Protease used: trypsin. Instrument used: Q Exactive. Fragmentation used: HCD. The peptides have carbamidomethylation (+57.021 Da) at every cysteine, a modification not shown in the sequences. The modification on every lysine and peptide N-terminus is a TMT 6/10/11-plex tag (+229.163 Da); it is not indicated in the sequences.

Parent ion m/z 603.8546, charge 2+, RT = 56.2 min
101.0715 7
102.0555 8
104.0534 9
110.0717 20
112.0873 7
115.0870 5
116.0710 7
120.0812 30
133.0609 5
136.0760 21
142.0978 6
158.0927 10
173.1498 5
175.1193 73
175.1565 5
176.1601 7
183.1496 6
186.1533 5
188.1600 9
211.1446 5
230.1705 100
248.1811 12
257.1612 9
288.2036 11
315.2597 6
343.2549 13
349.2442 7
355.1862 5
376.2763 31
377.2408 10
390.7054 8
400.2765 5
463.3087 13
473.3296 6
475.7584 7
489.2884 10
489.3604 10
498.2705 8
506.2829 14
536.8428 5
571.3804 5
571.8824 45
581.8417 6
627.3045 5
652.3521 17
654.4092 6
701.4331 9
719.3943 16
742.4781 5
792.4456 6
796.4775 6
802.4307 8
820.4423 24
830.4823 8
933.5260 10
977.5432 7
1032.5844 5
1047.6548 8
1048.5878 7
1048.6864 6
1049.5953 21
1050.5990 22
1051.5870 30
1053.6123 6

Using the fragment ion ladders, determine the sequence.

The precursor is at m/z 603.8546, its charge is 2+, and its neutral mass is 1205.695 Da.

y series from the C-terminal end, starting value H2O + H+ (19.018):
y1 175.1193: +156.1015 = R
y(n) 701.4331: +526.3138 = a gap that this step does not resolve
y(n) 830.4823: +129.0492 = E
From the end of the y ladder to the whole peptide (MH+): 376.22 = F with the terminal +229.16

From the N-terminus, the b series, with one proton (1.007) as its origin:
b1 377.2408: +376.2335 = F with the terminal +229.16
b2 506.2829: +129.0421 = E
b4 719.3943: +213.1114 = a gap, perhaps G + R, or N + V
b5 820.4423: +101.0480 = T
b6 933.5260: +113.0837 = L/I
From the final b ion to the whole peptide (MH+ minus water): 255.17 = a gap, perhaps R + V

The complement of y 175.1193 lies 99.06 from b 933.5260: V

What the steps support is FE(213.1114 Da)TLVR; they leave the rest open. L = Leu or Ile.

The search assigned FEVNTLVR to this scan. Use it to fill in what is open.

- VN: calculated 213.111, observed 213.1114
Total: 1205.697 Da calculated, 1205.695 Da from the precursor.

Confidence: very strong, 99%
Identified fragments:
| m/z | ion |
|---|---|
| 175.12 | y1 |
| 701.43 | y6 |
| 830.48 | y7 |
| 377.24 | b1 |
| 506.28 | b2 |
| 719.39 | b4 |
| 820.44 | b5 |
| 933.53 | b6 |
| 158.09 | y1-NH3 |
| 257.16 | y2-NH3 |
| 802.43 | b5-H2O |
| 349.24 | a1 |
| 792.45 | a5 |
| 102.06 | imm. E |
| 112.09 | imm. R-NH3 |
| 120.08 | imm. F |
| 230.17 | intact tag |